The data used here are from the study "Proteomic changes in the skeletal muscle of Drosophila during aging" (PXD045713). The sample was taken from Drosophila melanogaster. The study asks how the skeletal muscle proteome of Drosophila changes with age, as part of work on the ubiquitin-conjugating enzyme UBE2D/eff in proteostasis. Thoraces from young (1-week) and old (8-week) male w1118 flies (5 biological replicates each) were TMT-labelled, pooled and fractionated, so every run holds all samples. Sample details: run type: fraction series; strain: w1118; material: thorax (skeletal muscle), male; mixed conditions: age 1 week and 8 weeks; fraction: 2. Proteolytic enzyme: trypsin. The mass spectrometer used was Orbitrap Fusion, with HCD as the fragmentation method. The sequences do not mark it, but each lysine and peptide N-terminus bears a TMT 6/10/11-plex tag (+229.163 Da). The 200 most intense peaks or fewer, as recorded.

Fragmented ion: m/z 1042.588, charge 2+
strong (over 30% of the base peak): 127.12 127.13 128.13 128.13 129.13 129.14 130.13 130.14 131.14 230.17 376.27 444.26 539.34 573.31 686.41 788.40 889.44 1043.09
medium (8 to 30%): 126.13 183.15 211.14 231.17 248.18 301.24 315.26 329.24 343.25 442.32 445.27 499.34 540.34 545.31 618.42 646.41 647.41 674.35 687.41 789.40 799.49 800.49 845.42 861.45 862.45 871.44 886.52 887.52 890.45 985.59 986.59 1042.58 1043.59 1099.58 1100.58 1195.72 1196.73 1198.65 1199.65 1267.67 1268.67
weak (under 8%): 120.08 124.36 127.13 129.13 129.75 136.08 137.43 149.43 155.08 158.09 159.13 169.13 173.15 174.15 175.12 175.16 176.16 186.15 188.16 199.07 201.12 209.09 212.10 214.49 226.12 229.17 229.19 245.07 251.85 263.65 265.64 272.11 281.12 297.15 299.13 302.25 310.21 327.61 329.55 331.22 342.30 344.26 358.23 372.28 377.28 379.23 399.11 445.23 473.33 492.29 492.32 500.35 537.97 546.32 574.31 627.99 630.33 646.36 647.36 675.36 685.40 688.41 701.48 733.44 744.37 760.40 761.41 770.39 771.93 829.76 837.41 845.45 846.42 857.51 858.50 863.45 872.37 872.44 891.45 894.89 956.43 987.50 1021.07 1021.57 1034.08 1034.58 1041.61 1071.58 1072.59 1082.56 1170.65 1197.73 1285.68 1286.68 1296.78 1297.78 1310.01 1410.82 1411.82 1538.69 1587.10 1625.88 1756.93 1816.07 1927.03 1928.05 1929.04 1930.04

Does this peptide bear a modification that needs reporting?
None.

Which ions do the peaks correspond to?
120.08 imm(F), 126.13 tag reporter, 127.12 tag reporter, 127.13 tag reporter, 127.13 tag reporter, 128.13 tag reporter, 128.13 tag reporter, 129.13 tag reporter, 129.13 tag reporter, 129.14 tag reporter, 130.13 tag reporter, 130.14 tag reporter, 131.14 tag reporter, 136.08 imm(Y), 183.15 int PL-CO, 201.12 int SI, 211.14 int PL, 230.17 whole tag, 231.17 whole tag isotope, 245.07 int DE, 301.24 a1, 302.25 a1 isotope, 310.21 int PLV, 329.24 b1, 376.27 y1, 377.28 y1 isotope, 444.26 b2, 445.27 b2 isotope, 539.34 y2, 540.34 y2 isotope, 545.31 a3, 546.32 a3 isotope, 573.31 b3, 574.31 b3 isotope, 646.36 a4, 647.36 a4 isotope, 674.35 b4, 675.36 b4 isotope, 686.41 y3, 687.41 y3 isotope, 688.41 y3 2nd isotope, 760.40 a5, 761.41 a5 isotope, 770.39 b5-H2O, 788.40 b5, 789.40 b5 isotope, 799.49 y4, 800.49 y4 isotope, 861.45 a6, 862.45 a6 isotope, 863.45 a6 2nd isotope, 871.44 b6-H2O, 872.44 b6-H2O isotope, 886.52 y5, 887.52 y5 isotope, 889.44 b6, 890.45 b6 isotope, 891.45 b6 2nd isotope, 985.59 y6, 986.59 y6 isotope, 1034.08 parent-NH3^2+, 1034.58 parent-NH3^2+ isotope, 1042.58 parent^2+, 1071.58 a8, 1072.59 a8 isotope, 1082.56 b8-NH3, 1099.58 b8, 1100.58 b8 isotope, 1170.65 a9, 1195.72 y8, 1196.73 y8 isotope, 1197.73 y8 2nd isotope, 1198.65 b9, 1199.65 b9 isotope, 1267.67 b10-H2O, 1268.67 b10-H2O isotope, 1285.68 b10, 1286.68 b10 isotope, 1296.78 y9, 1297.78 y9 isotope, 1410.82 y10, 1411.82 y10 isotope

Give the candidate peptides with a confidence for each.
VDETNTPLVSIFYK [99%]

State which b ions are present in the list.
b1, b2, b3, b4, b5, b6, b8, b9 and b10.

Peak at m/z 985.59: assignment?
The ion y6 gives the peak at m/z 985.59; it corresponds to the last 6 residues (VSIFYK), charge 1+.